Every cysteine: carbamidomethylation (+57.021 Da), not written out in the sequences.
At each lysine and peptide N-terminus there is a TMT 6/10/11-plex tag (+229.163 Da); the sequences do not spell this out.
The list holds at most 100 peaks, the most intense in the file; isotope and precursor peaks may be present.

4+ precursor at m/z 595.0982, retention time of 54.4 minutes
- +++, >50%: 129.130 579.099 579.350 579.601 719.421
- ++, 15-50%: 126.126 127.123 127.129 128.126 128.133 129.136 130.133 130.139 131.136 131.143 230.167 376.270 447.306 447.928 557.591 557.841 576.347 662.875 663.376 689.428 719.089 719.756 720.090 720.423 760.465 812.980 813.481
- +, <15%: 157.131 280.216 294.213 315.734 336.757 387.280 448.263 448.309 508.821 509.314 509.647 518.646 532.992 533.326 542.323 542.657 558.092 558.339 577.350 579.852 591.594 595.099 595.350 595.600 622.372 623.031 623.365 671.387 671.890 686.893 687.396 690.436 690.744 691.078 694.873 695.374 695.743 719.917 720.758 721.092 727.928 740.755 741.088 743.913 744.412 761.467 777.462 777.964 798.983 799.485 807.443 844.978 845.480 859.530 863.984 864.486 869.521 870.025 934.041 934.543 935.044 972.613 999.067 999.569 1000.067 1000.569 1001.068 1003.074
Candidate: KLTGM(+15.99)ERDLVAIEAK
Reliability: 0.99
Elemental formula: C96[13C]12H188N23[15N]3O30S | Calculated monoisotopic mass: 2376.4019 Da | Matched intensity: 57% | Bond coverage: 10 of 14 | Taxon: Mus musculus | Measured neutral mass: 2376.364 Da | Order taken from the database: L2-M5, R7-D8
Peak identities: 126.126 [tag reporter], 127.123 [tag reporter], 127.129 [tag reporter], 128.126 [tag reporter], 128.133 [tag reporter], 129.130 [tag reporter], 129.136 [tag reporter], 130.133 [tag reporter], 130.139 [tag reporter], 131.136 [tag reporter], 131.143 [tag reporter], 230.167 [cleaved tag], 294.213 [b1(2+)], 376.270 [y1], 447.306 [y2], 448.309 [y2+i], 558.339 [y3-H2O], 576.347 [y3], 577.350 [y3+i], 579.099 [precursor-CH4SO(4+)], 579.350 [precursor-CH4SO(4+)+i], 579.601 [precursor-CH4SO(4+)+2i], 579.852 [precursor-CH4SO(4+)+3i], 595.099 [precursor(4+)], 595.350 [precursor(4+)+i], 595.600 [precursor(4+)+2i], 622.372 [y9(2+)], 686.893 [y10(2+)], 687.396 [y10(2+)+i], 689.428 [y4], 690.436 [y4+i], 694.873 [b8-NH3(2+)], 695.374 [b8-NH3(2+)+i], 760.465 [y5], 761.467 [y5+i], 844.978 [b11(2+)], 845.480 [b11(2+)+i], 859.530 [y6], 972.613 [y7]

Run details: This sample is of Mus musculus origin. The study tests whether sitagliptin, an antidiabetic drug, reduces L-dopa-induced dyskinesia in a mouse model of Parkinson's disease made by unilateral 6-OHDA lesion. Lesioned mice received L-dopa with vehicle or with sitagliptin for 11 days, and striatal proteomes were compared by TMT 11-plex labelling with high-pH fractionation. Sample details: run type: fraction series; material: striatum; mixed conditions: vehicle + L-dopa and sitagliptin + L-dopa; fraction: fraction 09. Proteins were digested with trypsin. The peptide ions were fragmented by HCD; the mass spectrometer was Orbitrap Exploris 240.